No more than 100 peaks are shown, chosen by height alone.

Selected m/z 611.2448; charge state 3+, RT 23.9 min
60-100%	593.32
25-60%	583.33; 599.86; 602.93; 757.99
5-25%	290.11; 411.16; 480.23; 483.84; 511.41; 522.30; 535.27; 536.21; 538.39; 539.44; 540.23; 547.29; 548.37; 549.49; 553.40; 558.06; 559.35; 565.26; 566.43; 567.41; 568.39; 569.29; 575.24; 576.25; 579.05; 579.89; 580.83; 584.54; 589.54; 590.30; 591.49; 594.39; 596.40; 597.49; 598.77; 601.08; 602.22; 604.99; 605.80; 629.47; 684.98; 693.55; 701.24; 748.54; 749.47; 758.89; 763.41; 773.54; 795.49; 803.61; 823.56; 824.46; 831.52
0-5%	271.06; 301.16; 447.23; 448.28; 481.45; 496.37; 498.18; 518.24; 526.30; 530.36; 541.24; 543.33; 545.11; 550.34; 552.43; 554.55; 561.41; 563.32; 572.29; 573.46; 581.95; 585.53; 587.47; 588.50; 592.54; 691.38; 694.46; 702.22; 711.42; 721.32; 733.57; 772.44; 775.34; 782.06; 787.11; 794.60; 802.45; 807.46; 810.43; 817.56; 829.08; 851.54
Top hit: WMEQYQHQPM[Oxidation]ADDH
Reliability: near certain
PTMs: oxidation on M10
Mass error: +1.9 ppm
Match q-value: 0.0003
Neutral mass: 1830.713 Da
Termini: one end was not made by the enzyme
Residues the ladder does not order: Y5-Q6, H7-Q8, P9-D12, D13-H14
Ion assignments:
y2: 271.06
b3: 447.23
y8++: 483.84
b8++: 566.43
b4: 575.24
y10++: 629.47
y11++: 693.55
y6: 701.24
y12++: 757.99
y13++: 823.56

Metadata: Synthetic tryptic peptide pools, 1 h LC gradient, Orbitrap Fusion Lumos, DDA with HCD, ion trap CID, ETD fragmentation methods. Recorded for this sample: run type: standard; material: synthetic tryptic peptide pool. Which fragmentation method? CID. Fragment m/z values are accurate only to about 0.5. The peptides are synthetic standards.